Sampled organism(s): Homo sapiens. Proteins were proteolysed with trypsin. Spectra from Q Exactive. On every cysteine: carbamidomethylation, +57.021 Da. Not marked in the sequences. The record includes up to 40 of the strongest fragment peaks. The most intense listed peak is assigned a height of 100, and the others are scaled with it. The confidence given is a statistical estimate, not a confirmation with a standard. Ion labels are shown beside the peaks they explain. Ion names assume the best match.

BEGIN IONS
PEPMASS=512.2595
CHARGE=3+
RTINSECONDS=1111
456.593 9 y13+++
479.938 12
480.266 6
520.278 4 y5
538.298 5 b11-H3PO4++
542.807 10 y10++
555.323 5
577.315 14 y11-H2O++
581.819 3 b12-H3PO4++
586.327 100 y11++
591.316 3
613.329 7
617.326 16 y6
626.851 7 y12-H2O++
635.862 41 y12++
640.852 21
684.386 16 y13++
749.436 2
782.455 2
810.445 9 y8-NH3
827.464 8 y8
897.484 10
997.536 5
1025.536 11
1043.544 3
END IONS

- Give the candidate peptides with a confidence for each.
  1. S(ph)PVSTRPLPSASQK (99%)